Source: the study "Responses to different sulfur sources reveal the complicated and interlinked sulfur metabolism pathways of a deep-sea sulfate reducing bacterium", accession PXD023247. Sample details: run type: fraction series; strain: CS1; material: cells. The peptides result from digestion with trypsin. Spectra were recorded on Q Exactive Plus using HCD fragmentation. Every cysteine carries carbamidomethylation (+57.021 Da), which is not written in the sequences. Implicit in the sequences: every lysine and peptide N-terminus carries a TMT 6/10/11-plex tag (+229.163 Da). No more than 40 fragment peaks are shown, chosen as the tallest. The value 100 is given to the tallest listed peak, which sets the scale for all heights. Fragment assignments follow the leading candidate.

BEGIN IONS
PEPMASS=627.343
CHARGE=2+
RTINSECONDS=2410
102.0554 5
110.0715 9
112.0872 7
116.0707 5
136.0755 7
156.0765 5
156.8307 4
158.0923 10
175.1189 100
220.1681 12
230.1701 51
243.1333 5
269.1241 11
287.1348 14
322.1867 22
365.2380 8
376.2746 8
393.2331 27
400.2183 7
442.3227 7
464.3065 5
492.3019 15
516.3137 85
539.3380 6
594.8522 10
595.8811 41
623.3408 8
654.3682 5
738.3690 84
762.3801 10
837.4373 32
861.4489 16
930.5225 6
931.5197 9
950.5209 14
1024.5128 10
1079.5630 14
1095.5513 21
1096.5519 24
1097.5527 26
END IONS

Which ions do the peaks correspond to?
- 175.1189: y1+
- 516.3137: y4+
- 762.3801: y6+
- 861.4489: y7+
- 393.2331: b1+
- 492.3019: b2+
- 623.3408: b3+
- 738.3690: b4+
- 837.4373: b5+
- 950.5209: b6+
- 1079.5630: b7+
- 158.0923: y1-NH3+
- 287.1348: y2-NH3+
- 400.2183: y3-NH3+
- 365.2380: a1+
- 464.3065: a2+
- 243.1333: int. LE
- 102.0554: immonium E
- 112.0872: immonium R-NH3
- 136.0755: immonium Y
- 230.1701: tag ion

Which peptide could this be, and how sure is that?
YVMDVLER
Posterior probability: 99%
Other candidates: none